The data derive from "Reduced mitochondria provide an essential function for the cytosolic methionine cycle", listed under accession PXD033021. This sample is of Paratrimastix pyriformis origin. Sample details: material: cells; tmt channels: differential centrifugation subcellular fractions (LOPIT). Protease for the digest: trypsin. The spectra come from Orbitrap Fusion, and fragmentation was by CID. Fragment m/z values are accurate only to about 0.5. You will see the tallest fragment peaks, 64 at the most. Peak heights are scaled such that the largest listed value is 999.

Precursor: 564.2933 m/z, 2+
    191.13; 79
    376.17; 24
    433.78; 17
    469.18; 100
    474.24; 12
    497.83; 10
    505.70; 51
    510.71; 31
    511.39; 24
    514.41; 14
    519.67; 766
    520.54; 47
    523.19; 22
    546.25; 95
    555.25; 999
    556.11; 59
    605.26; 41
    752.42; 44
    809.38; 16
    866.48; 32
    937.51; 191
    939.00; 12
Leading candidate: [TMT6plex]-MIMFGGATA
Confidence: firm
Chemical formula: C47[13C]4H83N10[15N]O13S2 | Precursor mass error: +0.2 ppm | Explained intensity: 54% | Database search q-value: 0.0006 | Protein: CRE-TAG-53 protein (PAPYR_2922, A0ABQ8UND7) | Organism: Paratrimastix pyriformis | Specificity: one end was not made by the enzyme | Residues whose order the peaks leave open: M1-I2, T8-A9
Assignments: 191.13 = y2, 376.17 = y5, 474.24 = b2, 523.19 = y6, 555.25 = precursor-H2O^2, 605.26 = b3, 752.42 = b4, 809.38 = b5, 866.48 = b6, 937.51 = b7